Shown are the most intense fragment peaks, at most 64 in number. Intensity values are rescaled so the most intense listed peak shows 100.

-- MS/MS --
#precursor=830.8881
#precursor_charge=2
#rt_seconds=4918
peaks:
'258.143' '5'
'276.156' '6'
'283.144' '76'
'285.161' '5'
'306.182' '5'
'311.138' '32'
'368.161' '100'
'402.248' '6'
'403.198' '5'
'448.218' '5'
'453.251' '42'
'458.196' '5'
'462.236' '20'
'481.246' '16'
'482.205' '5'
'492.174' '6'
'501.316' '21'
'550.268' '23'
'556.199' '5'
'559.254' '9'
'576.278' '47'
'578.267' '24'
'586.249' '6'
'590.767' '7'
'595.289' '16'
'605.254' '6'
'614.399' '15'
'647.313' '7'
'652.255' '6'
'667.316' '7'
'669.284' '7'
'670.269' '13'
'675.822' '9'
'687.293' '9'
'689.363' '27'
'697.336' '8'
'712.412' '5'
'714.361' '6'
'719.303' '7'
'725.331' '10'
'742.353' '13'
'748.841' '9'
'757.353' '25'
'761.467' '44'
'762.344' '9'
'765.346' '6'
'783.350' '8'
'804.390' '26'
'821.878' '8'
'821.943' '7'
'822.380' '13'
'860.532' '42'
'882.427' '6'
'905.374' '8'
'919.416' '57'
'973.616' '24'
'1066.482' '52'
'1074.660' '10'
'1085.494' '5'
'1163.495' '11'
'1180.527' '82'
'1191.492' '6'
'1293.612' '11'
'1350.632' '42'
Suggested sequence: RS[+27.9949]GINWDDINWEK, probability 0.55 or [+27.9949]-RSGINWDDINWEK, probability 0.30
Peak annotations under the best match:
m/z 276.16: y2+
m/z 462.24: y3+
m/z 576.28: y4+
m/z 689.36: y5+
m/z 804.39: y6+
m/z 919.42: y7+
m/z 1085.49: b9+
m/z 258.14: y2-H2O+
m/z 559.25: y4-NH3+
m/z 725.33: b6-NH3+
m/z 821.88: precursor-H2O++
m/z 822.38: precursor-NH3++

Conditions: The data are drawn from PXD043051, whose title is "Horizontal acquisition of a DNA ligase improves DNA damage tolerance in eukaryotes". Source organism: Adineta vaga. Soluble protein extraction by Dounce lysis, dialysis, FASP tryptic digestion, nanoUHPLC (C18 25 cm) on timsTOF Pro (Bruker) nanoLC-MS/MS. Recorded for this sample: material: whole animal soluble protein extract. The proteins underwent trypsin digestion. Tandem mass spectra were obtained on timsTOF Pro.